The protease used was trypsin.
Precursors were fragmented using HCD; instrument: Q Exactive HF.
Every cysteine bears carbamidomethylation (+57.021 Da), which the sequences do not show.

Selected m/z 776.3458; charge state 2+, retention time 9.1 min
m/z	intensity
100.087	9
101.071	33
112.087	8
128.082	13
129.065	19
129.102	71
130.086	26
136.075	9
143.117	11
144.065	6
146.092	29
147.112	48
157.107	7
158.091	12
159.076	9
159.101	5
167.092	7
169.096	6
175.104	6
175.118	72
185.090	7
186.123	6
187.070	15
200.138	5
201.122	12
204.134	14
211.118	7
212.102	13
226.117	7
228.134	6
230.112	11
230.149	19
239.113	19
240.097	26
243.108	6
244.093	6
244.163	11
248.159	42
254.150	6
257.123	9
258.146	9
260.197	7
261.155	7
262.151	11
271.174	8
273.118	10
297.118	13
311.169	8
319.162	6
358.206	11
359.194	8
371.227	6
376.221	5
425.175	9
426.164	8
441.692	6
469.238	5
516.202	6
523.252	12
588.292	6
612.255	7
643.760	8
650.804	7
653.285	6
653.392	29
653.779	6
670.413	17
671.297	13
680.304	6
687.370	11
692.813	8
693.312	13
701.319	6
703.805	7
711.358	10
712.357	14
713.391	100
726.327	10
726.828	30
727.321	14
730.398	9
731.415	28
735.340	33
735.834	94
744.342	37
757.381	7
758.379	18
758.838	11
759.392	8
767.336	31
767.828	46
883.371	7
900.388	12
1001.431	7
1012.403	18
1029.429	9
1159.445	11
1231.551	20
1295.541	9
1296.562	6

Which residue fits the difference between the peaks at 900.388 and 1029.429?
Subtraction gives 129.041, which matches the residue mass of glutamate (E) (129.043).

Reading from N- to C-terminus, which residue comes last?
Lysine [K].

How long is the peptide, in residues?
12 residues in total.

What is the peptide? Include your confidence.
QQGEWRDEM(+15.99)QTK
Chance of being right: 99%

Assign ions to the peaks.
147.11 y1, 248.16 y2, 376.22 y3, 523.25 y4, 257.12 b2, 900.39 b7, 1029.43 b8, 129.10 y1-18, 130.09 y1-17, 230.15 y2-18, 358.21 y3-18, 359.19 y3-17, 588.29 y5-64, 703.81 y11-17^2+, 239.11 b2-18, 240.10 b2-17, 297.12 b3-17, 425.18 b4-18, 426.16 b4-17, 883.37 b7-17, 441.69 b7-18^2+, 1012.40 b8-17, 1159.45 b9-17, 643.76 b10-18^2+, 101.07 a1, 744.34 prec-64^2+, 767.83 prec-17^2+, 112.09 imm(R-17)

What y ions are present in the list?
y1, y2, y3 and y4.

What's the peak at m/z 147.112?
The ion y1 accounts for m/z 147.112: the last residue (K), charge 1+.

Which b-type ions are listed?
b2, b7 and b8.